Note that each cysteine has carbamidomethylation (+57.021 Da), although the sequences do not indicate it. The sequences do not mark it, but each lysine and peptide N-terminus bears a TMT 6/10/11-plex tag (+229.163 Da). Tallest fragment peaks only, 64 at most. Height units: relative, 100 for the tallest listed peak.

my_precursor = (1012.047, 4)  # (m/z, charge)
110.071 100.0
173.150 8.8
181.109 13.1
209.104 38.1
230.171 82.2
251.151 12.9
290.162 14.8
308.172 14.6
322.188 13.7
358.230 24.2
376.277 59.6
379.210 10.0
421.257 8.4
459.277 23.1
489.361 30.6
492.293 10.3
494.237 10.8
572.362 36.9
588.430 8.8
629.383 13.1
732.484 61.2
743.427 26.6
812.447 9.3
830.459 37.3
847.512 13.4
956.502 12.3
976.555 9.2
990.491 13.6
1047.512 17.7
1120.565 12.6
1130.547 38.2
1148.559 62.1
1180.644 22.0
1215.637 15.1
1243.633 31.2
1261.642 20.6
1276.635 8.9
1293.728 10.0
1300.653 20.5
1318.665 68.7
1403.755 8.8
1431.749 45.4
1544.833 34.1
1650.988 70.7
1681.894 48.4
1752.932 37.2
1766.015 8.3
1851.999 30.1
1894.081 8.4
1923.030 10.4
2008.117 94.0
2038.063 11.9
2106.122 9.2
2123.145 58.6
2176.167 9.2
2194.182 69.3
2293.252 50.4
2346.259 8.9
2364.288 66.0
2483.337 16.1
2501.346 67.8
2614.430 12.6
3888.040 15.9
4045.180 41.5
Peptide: QTIGNSCGTIGLIHAVAN(deam)NQDKLGFEDGSVLK (confidence 70%) / QTIGNSCGTIGLIHAVANN(deam)QDKLGFEDGSVLK (confidence 25%)
From protein: Ubiquitin carboxyl-terminal hydrolase isozyme L1 (UCHL1, P09936)
Assignments for the leading candidate: 110.071: immonium H, 181.109: int(HA-CO), 209.104: int(HA), 230.171: tag ion, 251.151: int(IH), 308.172: int(HAV), 322.188: int(IHA), 358.230: b1, 376.277: y1, 379.210: int(HAVA), 421.257: int(GLIH), 459.277: b2, 489.361: y2, 572.362: b3, 588.430: y3, 629.383: b4, 732.484: y5, 743.427: b5, 812.447: b6-H2O, 830.459: b6, 847.512: y6, 976.555: y7, 990.491: b7, 1047.512: b8, 1120.565: a9, 1130.547: b9-H2O, 1148.559: b9, 1180.644: y9, 1243.633: b10-H2O, 1261.642: b10, 1293.728: y10, 1300.653: b11-H2O, 1318.665: b11, 1403.755: a12, 1431.749: b12, 1544.833: b13, 1650.988: y11, 1681.894: b14, 1752.932: b15, 1766.015: y12, 1851.999: b16, 1894.081: y13, 1923.030: b17, 2008.117: y14, 2038.063: b18, 2106.122: y15-NH3, 2123.145: y15, 2176.167: y16-H2O, 2194.182: y16, 2293.252: y17, 2346.259: y18-H2O, 2364.288: y18, 2483.337: y19-H2O, 2501.346: y19, 2614.430: y20, 4045.180: precursor

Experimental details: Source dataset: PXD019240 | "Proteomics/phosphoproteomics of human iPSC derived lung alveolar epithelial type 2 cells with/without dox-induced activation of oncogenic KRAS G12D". Sample: Homo sapiens. Experimental condition: strain: iPSC line with NKX2-1 GFP and SFTPC tdTomato reporters; material: iPSC-derived alveolar epithelial type 2 cells; genotype: doxycycline-inducible KRAS G12D in AAVS1; extract: whole proteome; tmt mix: doxycycline vs vehicle. Digestion of the proteins employed trypsin. The peptides were measured on Q Exactive HF-X. Multiply charged fragments may be listed at their singly charged m/z, since the data were charge-deconvoluted.